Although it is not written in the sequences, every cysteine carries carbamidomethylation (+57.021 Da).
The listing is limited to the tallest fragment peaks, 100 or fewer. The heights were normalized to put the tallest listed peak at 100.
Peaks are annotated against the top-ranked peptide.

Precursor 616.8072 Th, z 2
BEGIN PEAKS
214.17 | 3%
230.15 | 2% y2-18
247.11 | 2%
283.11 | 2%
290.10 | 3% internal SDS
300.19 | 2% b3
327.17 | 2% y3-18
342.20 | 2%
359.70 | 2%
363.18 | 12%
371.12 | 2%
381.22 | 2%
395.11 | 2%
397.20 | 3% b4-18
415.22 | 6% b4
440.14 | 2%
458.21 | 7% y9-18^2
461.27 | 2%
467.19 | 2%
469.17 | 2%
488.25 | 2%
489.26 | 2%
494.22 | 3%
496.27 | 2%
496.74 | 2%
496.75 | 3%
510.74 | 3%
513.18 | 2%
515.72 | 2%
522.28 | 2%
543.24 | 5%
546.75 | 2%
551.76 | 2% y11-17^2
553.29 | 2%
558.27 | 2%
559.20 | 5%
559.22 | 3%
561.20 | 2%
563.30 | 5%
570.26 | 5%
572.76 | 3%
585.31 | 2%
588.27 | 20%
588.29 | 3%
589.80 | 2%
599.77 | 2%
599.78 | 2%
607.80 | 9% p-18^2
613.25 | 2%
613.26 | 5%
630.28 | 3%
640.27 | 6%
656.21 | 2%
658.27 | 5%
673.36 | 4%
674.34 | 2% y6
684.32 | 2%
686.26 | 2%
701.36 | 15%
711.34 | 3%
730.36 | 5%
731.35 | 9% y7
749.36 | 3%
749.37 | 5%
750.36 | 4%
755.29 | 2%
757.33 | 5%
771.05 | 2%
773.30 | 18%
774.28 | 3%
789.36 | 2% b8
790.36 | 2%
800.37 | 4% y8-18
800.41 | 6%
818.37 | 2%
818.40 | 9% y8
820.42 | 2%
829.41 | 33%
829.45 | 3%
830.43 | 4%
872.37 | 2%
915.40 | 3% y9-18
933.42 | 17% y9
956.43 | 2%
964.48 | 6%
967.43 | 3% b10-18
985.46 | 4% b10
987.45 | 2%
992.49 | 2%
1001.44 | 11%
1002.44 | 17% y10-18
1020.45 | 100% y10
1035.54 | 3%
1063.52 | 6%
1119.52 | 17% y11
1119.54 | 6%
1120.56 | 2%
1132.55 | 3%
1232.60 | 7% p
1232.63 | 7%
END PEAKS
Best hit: IVSDSGETVN[-17.0265]TK
Conf.: 70%
Observed mass: 1231.600 Da

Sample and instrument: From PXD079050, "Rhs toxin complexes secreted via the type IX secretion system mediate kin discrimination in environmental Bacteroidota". Sample species: Chryseobacterium nematophagum. Sample details: material: culture supernatant (secreted proteins); genotype: wild type; time: overnight culture; extract: TCA precipitation. Cleavage enzyme: trypsin. Instrument | timsTOF HT.